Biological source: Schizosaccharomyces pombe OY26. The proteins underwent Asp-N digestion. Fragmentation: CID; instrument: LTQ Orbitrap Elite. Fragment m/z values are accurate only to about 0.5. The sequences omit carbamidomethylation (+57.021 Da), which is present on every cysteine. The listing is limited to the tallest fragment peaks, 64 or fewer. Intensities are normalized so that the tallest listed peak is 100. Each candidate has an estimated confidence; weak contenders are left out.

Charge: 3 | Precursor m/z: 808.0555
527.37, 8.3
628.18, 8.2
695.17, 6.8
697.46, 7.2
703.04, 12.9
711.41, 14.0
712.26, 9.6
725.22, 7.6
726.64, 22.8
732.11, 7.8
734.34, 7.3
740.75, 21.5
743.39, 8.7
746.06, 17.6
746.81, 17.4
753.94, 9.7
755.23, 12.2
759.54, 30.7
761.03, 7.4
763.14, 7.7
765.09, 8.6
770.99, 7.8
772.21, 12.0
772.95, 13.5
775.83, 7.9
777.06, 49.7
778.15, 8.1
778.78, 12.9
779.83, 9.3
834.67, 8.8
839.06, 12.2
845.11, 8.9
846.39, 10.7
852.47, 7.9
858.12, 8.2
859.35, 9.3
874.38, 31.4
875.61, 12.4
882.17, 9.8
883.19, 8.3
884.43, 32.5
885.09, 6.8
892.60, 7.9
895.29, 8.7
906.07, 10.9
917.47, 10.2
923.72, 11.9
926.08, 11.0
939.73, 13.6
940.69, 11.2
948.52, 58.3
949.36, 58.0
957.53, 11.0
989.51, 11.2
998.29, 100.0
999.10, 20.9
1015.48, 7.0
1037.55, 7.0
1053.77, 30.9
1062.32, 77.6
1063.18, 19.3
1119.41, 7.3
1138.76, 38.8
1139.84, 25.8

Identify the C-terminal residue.
Glutamine, i.e. Q.

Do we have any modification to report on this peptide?
No modifications to list.

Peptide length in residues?
Its length is 22 residues.

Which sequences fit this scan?
DAIQVETLTGDNKYYAEGHGLQ [0.99]

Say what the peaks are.
- 527.37: b5
- 711.41: y7
- 726.64: y13^2
- 759.54: b21^3
- 777.06: y14^2
- 852.47: b8-H2O
- 874.38: y8
- 948.52: y17^2
- 998.29: y18^2
- 1037.55: y9
- 1053.77: b19^2
- 1062.32: y19^2
- 1138.76: b21^2

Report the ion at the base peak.
The ion y18^2 accounts for m/z 998.29: the last 18 residues (VETLTGDNKYYAEGHGLQ), charge 2+.

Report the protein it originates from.
Ubiquitin carboxyl-terminal hydrolase 15 (ubp15, Q9UTT1), residues 382 to 403.

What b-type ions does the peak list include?
b5, b19 and b21.

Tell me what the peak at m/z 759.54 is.
m/z 759.54, ion b21^3, the first 21 residues (DAIQVETLTGDNKYYAEGHGL), charge 3+.